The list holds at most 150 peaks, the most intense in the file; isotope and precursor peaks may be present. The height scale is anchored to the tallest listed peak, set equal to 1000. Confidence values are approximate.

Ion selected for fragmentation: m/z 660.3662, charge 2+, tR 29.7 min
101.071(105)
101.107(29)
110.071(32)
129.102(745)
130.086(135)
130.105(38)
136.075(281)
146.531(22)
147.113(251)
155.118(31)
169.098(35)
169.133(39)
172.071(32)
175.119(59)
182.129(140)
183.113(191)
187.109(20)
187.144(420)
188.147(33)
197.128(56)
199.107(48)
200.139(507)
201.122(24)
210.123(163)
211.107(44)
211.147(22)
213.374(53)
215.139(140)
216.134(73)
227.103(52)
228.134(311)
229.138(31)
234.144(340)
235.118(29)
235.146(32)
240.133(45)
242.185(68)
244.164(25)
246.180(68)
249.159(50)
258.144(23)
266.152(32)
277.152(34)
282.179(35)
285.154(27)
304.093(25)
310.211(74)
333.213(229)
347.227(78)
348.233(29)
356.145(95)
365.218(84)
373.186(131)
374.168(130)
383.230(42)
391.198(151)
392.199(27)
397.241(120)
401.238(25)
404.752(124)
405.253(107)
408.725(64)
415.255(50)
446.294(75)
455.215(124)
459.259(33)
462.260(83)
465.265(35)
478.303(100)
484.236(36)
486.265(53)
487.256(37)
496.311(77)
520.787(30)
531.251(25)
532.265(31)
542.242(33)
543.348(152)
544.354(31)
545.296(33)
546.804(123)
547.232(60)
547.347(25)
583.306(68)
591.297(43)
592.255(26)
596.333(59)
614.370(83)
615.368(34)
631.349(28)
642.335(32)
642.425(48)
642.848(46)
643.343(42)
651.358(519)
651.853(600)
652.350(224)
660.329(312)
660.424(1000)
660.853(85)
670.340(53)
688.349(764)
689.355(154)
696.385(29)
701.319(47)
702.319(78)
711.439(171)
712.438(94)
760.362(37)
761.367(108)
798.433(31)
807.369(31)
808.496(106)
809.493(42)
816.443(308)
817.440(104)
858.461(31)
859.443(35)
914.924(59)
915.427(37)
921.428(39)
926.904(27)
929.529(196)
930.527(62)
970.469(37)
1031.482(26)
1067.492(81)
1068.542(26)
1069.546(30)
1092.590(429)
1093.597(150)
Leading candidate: QVYLKPEEVSK
How sure: near certain, 99%
PTMs: none; Elemental formula: C60H98N14O19; Calculated mass: 1318.7133 Da; Precursor mass error: +3.5 ppm; Cleavages seen: 10 of 10; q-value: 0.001; Cleavage: one end was not made by the enzyme; Residues whose order the peaks leave open: none
Peak labels: a1 = 101.071, Imm-K = 101.107, y1-H2O = 129.102, y1-NH3 = 130.086, y1-H2O iso1 = 130.105, Imm-Y = 136.075, y1 = 147.113, internal VS-H2O = 169.098, internal VS = 187.109, internal PE-CO = 199.107, a2 = 200.139, b2-H2O = 210.123, b2-NH3 = 211.107, y2-H2O = 216.134, internal PE = 227.103, b2 = 228.134, b2 iso1 = 229.138, y2 = 234.144, y2 iso1 = 235.146, internal LK = 242.185, internal YL-CO = 249.159, internal YL = 277.152, y3 = 333.213, internal PEE = 356.145, b6++ = 365.218, b3-H2O = 373.186, b3-NH3 = 374.168, b3 = 391.198, b3 iso1 = 392.199, y7++ = 408.725, internal PEEV = 455.215, y4 = 462.260, y8++ = 465.265, internal KPEE = 484.236, b4-NH3 = 487.256, internal PEEVS = 542.242, y9++ = 546.804, y5 = 591.297, y10++ = 596.333, b5-H2O = 614.370, b5-H2O iso1 = 615.368, precursor-H2O++ = 651.358, precursor-NH3++ = 651.853, precursor-NH3++ iso1 = 652.350, y6-H2O = 670.340, y6 = 688.349, y6 iso1 = 689.355, y7-H2O = 798.433, y7 = 816.443, y7 iso1 = 817.440, y8 = 929.529, y8 iso1 = 930.527, b9-NH3 = 1069.546, y9 = 1092.590, y9 iso1 = 1093.597

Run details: Species: Maribacter sp. MAR_2009_72. Sample conditions: strain: MAR_2009_72 (DSM 29384); material: cells; medium: HaHa_100V with 0.3 g/L casamino acids; treatment: galactose; dose: 2 g/L; time: harvest at OD600 0.25. Digestion: trypsin. Instrument: Q Exactive HF, HCD.